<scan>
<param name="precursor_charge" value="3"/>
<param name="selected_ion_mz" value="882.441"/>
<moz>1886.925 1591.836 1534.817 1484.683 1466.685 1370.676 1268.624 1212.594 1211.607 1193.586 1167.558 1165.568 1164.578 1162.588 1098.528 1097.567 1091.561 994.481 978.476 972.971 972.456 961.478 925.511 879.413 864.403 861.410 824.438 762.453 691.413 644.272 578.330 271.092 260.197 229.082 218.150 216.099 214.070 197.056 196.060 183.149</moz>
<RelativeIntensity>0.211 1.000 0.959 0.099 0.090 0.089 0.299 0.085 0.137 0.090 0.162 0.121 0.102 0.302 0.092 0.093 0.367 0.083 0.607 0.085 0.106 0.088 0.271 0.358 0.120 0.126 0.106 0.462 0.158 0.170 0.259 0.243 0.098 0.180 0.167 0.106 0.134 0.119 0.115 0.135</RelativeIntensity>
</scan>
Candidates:
1. KVYTEEEVLANTGND(cam)YALNFVAK [90%]
Mods: carbamidomethylation on D15; Monoisotopic mass: 2644.3021 Da; Intensity explained: 45%; Bond coverage: 12 of 22; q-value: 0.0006; Stretches of unproven order: K1-E7, N11-T12, N19-V21, A22-K23
Assignments:
y2 218.15
y5 578.33
y6 691.41
y7 762.45
y8 925.51
y9 1097.57
y10 1211.61
y11 1268.62
b7 879.41
b8 978.48
b9 1091.56
b10 1162.59
y10-H2O 1193.59
y13-NH3 1466.69
b7-H2O 861.41
internal-NT 216.10

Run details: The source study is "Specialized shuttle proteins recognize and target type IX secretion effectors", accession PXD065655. Species: Flavobacterium johnsoniae. The proteins were cleaved with trypsin. What were the spectra measured on? Q Exactive Plus. Multiply charged fragments may be listed at their singly charged m/z, since the data were charge-deconvoluted.